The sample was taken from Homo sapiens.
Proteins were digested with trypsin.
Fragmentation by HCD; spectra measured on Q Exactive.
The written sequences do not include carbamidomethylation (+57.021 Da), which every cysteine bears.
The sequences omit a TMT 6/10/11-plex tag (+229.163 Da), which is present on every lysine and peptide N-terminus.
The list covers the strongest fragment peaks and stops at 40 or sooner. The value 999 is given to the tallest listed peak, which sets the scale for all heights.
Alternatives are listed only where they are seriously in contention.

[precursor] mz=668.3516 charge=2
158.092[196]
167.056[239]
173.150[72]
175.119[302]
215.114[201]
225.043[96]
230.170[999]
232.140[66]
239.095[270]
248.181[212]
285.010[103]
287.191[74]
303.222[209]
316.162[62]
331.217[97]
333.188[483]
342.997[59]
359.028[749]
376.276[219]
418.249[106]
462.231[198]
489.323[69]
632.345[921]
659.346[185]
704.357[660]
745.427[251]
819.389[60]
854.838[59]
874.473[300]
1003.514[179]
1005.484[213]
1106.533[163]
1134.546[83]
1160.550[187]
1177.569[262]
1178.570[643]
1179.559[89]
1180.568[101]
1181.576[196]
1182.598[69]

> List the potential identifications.
  TSVDLEETGR (confidence 99%)

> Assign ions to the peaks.
175.119 [y1], 232.140 [y2], 333.188 [y3], 462.231 [y4], 704.357 [y6], 819.389 [y7], 1005.484 [y9], 331.217 [b1], 418.249 [b2], 632.345 [b4], 745.427 [b5], 874.473 [b6], 1003.514 [b7], 158.092 [y1-17], 215.114 [y2-17], 316.162 [y3-17], 303.222 [a1], 489.323 [a3], 659.346 [prec-18(2+)], 230.170 [whole tag]

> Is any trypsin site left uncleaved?
No missed cleavages.